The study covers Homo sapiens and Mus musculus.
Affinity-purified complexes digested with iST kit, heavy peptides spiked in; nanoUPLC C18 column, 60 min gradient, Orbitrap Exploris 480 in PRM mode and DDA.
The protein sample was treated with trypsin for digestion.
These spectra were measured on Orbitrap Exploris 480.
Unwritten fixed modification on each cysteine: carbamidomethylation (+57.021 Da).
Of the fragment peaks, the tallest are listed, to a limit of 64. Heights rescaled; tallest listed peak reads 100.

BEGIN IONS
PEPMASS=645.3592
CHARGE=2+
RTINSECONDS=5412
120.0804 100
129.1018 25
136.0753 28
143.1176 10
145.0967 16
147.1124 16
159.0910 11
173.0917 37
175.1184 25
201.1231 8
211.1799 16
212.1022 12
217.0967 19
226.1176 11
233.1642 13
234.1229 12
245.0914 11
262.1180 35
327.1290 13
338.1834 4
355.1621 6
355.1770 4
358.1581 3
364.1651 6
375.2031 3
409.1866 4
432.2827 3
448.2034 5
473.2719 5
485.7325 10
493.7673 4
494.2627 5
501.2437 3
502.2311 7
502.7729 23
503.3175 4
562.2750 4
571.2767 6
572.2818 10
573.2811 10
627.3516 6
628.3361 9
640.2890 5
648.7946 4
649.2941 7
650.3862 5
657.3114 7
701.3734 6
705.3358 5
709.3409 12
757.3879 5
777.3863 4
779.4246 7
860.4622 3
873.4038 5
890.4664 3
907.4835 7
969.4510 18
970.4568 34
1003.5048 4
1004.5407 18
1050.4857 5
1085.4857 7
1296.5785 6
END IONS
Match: TALPQEFAALTK
Assignment confidence: confident
Competing matches: n/a
Precursor error: +0.9 ppm
Intensity explained: 39%
Observed mass: 1288.704 Da
Annotation: 120.0804 immonium F, 129.1018 y1-18, 145.0967 a2, 147.1124 y1, 173.0917 b2, 355.1621 int. PQE, 432.2827 y4, 493.7673 y9-18^2, 494.2627 b5-17, 502.2311 int. PQEF, 502.7729 y9^2, 503.3175 y5, 650.3862 y6, 779.4246 y7, 890.4664 y8-17, 907.4835 y8, 1004.5407 y9